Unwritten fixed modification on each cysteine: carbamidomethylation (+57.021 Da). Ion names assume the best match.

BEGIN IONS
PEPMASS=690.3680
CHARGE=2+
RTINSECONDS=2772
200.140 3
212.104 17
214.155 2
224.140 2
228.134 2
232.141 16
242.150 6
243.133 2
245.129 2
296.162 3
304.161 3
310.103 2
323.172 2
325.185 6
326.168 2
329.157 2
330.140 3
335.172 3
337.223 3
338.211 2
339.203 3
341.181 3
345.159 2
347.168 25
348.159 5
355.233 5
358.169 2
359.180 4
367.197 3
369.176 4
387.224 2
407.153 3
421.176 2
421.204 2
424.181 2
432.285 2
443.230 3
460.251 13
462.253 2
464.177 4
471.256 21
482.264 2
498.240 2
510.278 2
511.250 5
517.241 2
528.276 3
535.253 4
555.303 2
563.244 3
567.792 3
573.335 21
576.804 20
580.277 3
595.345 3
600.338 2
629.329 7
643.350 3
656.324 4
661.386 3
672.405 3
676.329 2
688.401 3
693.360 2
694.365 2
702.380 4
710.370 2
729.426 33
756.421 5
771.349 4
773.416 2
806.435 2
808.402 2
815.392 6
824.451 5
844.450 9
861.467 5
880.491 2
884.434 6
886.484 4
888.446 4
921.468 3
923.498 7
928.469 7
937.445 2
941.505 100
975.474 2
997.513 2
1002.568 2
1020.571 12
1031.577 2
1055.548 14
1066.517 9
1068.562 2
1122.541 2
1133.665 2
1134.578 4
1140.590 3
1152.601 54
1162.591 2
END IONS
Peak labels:
| m/z | ion |
|---|---|
| 232.141 | y2 |
| 347.168 | y3 |
| 460.251 | y4 |
| 573.335 | y5 |
| 672.405 | y6 |
| 729.426 | y7 |
| 844.450 | y8 |
| 941.505 | y9 |
| 471.256 | y9 2+ |
| 1055.548 | y10 |
| 528.276 | y10 2+ |
| 1152.601 | y11 |
| 576.804 | y11 2+ |
| 228.134 | b2 |
| 325.185 | b3 |
| 329.157 | y3-H2O |
| 330.140 | y3-NH3 |
| 923.498 | y9-H2O |
| 462.253 | y9-H2O 2+ |
| 200.140 | a2 |
| 212.104 | int. PN |
| 369.176 | int. PDGV |
| 424.181 | int. PNPD |
| 482.264 | int. PDGVL |
| 580.277 | int. PNPDGV |
| 595.345 | int. PDGVLI |
Sequence: NLPNPDGVLIN[Deamidated]GR
Confidence: 0.99
Mods: deamidation on N11 | Chemical formula: C59H98N18O20 | Precursor mass error: +0.7 ppm | Share of listed intensity explained: 62% | Residues whose order the peaks leave open: N1-L2, G12-R13

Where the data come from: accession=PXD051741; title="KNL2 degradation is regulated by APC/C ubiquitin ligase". The analysed material came from Arabidopsis thaliana. The study asks how the kinetochore protein KNL2 is degraded in Arabidopsis and tests the role of the APC/C ubiquitin ligase. Tagged KNL2 was affinity-purified from Arabidopsis suspension cells, and the co-purified proteins were identified by gel-based LC-MS/MS to find interaction partners, including ubiquitin-pathway proteins. Experimental condition: extract: IgG bead affinity purification, in-gel tryptic digest. The digest was prepared with trypsin. Acquisition instrument: maXis.